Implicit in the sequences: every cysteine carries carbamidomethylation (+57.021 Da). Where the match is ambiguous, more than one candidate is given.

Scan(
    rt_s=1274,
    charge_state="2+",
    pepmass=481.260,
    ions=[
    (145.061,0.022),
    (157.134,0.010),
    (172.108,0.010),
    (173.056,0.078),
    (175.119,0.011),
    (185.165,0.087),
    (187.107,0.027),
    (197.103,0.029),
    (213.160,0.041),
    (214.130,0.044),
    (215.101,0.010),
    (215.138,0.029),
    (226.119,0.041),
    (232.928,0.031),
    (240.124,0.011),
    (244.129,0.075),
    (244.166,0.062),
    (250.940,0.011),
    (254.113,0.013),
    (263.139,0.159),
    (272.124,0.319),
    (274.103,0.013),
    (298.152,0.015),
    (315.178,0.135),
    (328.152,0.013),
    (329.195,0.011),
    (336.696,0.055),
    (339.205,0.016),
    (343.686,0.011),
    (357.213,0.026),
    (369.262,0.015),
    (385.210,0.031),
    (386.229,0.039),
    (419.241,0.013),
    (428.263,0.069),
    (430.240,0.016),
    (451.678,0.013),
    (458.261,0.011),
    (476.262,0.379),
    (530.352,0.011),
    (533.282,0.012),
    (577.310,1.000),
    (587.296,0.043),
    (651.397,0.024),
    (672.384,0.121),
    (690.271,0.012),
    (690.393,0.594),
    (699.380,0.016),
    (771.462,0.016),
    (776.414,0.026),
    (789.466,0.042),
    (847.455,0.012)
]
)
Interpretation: GDVLTGRPF (99%)
PTMs: none; Formula: C43H68N12O13; Protein: Fibrillin-2 (FBN2, P35556); Observed mass: 960.505 Da; Peptide ends: one end was not made by the enzyme; Residues whose order the peaks leave open: G1-D2, P8-F9
Assigned peaks: 263.139 y2; 419.241 y3; 476.262 y4; 577.310 y5; 690.393 y6; 789.466 y7; 173.056 b2; 272.124 b3; 385.210 b4; 699.380 b7; 672.384 y6-H2O; 336.696 y6-H2O^2+; 386.229 y7-H2O^2+; 254.113 b3-H2O; 145.061 a2; 244.129 a3; 357.213 a4; 185.165 int(VL-CO); 187.107 int(DV-CO); 213.160 int(VL); 214.130 int(GR); 215.101 int(DV); 215.138 int(LT); 315.178 int(TGR); 428.263 int(LTGR)

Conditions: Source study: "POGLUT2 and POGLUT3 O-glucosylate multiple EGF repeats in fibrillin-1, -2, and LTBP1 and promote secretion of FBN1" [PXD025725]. This one is from Homo sapiens. Recorded for this sample: strain: HEK293T; material: recombinant protein purified from conditioned medium; genotype: wild type; protein: FBN2 N-terminal fragment. The sample was digested using trypsin. MS instrument: Q Exactive | fragmentation: HCD.